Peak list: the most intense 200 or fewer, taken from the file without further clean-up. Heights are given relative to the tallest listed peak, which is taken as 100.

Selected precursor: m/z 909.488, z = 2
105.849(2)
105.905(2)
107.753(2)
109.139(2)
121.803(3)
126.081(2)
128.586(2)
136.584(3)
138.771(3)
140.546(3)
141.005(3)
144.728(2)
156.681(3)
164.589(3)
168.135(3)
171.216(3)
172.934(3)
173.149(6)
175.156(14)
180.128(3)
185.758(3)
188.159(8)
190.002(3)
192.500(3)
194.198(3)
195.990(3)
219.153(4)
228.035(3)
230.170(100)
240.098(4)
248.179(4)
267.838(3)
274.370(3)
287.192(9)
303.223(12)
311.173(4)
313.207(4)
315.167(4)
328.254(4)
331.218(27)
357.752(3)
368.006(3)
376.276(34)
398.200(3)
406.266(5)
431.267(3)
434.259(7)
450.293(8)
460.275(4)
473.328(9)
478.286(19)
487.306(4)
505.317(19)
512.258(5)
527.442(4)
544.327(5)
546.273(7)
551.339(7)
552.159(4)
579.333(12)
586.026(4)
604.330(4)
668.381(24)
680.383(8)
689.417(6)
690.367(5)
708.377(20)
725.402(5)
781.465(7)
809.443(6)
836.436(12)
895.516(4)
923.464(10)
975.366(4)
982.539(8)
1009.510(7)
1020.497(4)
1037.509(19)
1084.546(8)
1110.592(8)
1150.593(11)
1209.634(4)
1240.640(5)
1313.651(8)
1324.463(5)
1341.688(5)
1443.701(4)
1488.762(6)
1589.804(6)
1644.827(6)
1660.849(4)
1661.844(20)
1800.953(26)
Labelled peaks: 376.276 y1 +K(+229.16), 505.317 y2 +E, 668.381 y3 +Y, 781.465 y4 +I, 982.539 y6 +SN, 1110.592 y7 +Q, 331.218 b1 +(+229.16)-T, 478.286 b2 +F, 579.333 b3 +T, 708.377 b4 +E, 836.436 b5 +Q, 923.464 b6 +S, 1037.509 b7 +N, 1150.593 b8 +I, 1313.651 b9 +Y, 487.306 y2-H2O, 460.275 b2-H2O, 690.367 b4-H2O, 303.223 a1, 450.293 a2, 551.339 a3, 680.383 a4, 1009.510 a7, 315.167 SNI internal, 230.170 intact tag
Likeliest peptide: (+229.16)-TFTEQSNIYEK(+229.16) (confident)
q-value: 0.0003; Precursor neutral mass: 1816.961 Da; Order taken from the database: none

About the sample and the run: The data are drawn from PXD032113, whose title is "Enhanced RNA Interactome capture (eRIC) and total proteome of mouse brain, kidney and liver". The analysed material came from Mus musculus. Recorded for this sample: strain: C57BL/6J; genotype: wild type. Peptides were produced with trypsin as the protease. Acquired on Orbitrap Fusion Lumos.